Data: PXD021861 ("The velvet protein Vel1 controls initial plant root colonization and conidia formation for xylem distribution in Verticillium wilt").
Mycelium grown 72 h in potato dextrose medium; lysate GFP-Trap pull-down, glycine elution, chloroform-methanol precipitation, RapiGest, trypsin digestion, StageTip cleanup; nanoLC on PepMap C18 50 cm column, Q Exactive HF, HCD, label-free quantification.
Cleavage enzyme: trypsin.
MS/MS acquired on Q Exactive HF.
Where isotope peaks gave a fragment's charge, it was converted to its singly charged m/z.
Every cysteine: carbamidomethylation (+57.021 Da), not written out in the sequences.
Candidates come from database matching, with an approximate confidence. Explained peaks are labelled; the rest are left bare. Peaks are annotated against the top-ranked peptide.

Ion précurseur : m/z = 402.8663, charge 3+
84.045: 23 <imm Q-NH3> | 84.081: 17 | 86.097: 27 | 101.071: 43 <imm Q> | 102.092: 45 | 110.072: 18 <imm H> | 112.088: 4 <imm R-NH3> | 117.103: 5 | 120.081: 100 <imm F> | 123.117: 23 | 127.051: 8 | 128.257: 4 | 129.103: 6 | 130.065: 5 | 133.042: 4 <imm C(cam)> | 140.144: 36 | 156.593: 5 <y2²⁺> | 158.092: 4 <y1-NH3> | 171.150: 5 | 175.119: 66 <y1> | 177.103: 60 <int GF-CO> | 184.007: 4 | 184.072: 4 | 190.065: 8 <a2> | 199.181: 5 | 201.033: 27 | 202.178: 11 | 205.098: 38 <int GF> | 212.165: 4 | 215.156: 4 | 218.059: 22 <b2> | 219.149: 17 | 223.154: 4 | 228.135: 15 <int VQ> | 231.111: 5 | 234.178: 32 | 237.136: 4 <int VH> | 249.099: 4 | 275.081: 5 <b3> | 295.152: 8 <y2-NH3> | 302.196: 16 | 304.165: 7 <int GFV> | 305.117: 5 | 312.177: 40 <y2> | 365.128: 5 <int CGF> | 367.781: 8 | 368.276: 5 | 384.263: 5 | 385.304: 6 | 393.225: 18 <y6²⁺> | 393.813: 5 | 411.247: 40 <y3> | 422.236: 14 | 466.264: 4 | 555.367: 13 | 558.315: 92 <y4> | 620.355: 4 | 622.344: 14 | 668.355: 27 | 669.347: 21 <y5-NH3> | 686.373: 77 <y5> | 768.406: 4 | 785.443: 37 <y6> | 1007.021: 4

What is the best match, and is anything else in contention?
{"GCGFVQFVHR": "99%"}

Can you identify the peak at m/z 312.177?
For m/z 312.177, the assignment is y2: the last 2 residues (HR), charge 1+.

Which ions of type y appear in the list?
y1, y2, y3, y4, y5 and y6.

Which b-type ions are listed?
b2 and b3.